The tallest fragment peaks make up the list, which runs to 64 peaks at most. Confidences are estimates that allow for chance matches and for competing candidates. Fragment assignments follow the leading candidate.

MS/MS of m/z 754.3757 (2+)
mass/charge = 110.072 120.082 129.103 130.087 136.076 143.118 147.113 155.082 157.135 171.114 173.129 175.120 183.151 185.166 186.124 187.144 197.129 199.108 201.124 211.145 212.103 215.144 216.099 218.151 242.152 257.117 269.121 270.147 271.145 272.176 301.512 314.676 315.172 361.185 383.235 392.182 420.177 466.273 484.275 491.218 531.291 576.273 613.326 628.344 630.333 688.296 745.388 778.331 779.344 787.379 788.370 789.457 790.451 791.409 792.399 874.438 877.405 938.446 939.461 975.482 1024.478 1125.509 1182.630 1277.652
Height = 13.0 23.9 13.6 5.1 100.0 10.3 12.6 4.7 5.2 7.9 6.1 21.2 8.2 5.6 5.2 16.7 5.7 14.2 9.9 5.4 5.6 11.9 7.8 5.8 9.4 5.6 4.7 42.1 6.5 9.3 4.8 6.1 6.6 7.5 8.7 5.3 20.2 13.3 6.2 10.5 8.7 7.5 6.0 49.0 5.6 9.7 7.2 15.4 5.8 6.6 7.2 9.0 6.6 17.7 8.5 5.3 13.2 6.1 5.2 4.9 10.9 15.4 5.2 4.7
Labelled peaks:
* 120.082 = Imm-F
* 129.103 = y1-18
* 130.087 = y1-17
* 147.113 = y1
* 171.114 = a2
* 199.108 = b2
* 201.124 = y2-17
* 218.151 = y2
* 242.152 = a3
* 270.147 = b3
* 315.172 = y3-18
* 383.235 = b4
* 466.273 = b5-18
* 484.275 = b5
* 576.273 = y5
* 613.326 = b6-18
* 778.331 = y7
* 877.405 = y8
* 1024.478 = y9
* 1125.509 = y10
Ranking:
1) [Formyl]-GLAITFVSDENDAK (85%)
2) another sequence or form (15%)
Mods: formylation on the N-terminus
Elemental formula: C65H102N16O25
Error: +11.0 ppm
Share of listed intensity explained: 34%
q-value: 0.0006
Neutral mass: 1506.737 Da
Residues the ladder does not order: G1-L2, S8-D9, E10-D12

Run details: Sampled organism(s): Homo sapiens. Sample details: material: kidney biopsy, formalin-fixed paraffin-embedded; clinical group: focal segmental glomerulosclerosis (children). Enzyme used for proteolysis: trypsin. Acquisition details: instrument Q Exactive HF, fragmentation HCD.